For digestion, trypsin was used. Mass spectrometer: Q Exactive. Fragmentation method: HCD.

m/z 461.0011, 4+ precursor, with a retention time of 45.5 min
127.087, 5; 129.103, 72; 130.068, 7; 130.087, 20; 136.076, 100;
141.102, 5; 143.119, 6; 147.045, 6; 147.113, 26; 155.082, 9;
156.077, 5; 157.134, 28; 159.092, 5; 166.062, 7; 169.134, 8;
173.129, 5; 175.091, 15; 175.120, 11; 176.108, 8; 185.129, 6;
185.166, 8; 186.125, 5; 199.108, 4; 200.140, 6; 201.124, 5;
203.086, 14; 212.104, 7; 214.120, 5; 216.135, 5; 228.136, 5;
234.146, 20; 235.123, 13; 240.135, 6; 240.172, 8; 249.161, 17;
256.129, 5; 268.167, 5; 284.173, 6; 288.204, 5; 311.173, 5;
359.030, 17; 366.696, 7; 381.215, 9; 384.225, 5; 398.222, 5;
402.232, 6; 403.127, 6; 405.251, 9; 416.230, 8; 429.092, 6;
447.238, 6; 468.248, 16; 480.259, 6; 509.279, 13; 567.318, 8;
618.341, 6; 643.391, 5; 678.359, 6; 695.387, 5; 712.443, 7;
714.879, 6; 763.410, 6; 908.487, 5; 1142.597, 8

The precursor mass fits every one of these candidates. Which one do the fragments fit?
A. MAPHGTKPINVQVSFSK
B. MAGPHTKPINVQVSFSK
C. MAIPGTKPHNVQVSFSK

C = MAIPGTKPHNVQVSFSK.

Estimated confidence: 0.99
Assignments: 129.10 -> y1-18 | 147.11 -> y1 | 234.15 -> y2 | 130.09 -> y1-17 | 468.25 -> y4 | 175.09 -> a2 | 203.09 -> b2 | 509.28 -> y14^3+ | 381.22 -> y3 | 567.32 -> y5 | 1142.60 -> y10 | 618.34 -> internal PGTKPH | 763.41 -> y14^2+ | 268.17 -> internal IPG | 256.13 -> internal PGT | 216.14 -> y2-18 | 908.49 -> y8 | 384.23 -> internal PGTK